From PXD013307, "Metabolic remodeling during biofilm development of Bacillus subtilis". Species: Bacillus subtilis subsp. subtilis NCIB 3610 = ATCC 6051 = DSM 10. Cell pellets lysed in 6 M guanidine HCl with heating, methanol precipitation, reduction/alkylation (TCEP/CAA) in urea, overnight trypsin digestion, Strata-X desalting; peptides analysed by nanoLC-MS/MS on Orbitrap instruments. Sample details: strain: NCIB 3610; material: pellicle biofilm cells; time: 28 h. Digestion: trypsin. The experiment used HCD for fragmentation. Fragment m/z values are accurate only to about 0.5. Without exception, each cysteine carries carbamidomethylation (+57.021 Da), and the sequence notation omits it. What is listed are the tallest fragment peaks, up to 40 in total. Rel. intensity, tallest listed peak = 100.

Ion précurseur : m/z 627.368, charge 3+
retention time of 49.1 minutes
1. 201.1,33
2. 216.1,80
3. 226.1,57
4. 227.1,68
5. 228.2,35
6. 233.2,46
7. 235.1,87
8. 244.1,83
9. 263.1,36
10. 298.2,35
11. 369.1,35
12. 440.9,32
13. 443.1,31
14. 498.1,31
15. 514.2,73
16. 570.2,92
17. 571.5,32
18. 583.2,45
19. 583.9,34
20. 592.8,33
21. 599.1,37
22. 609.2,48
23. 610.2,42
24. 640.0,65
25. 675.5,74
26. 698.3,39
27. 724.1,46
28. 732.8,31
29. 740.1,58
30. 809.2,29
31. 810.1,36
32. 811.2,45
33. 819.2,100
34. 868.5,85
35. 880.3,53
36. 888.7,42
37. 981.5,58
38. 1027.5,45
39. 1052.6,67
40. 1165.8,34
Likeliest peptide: NEGTEALLALGIKPVGAVK [high, 99%]
Modified residues: none
Calculated mass: 1879.0779 Da
Share of listed intensity explained: 45%
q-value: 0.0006
Organism: Bacillus subtilis
Measured neutral mass: 1879.082 Da
Specificity: one end was not made by the enzyme
Labelled peaks: 216.1 a2 | 244.1 b2 | 570.2 y6 | 583.2 y12(2+) or b12-H2O(2+) | 640.0 y13(2+) | 675.5 y14(2+) | 698.3 y7 | 740.1 y15(2+) | 809.2 b17-H2O(2+) | 819.2 y17(2+) | 868.5 y9 | 981.5 y10 | 1052.6 y11 | 1165.8 y12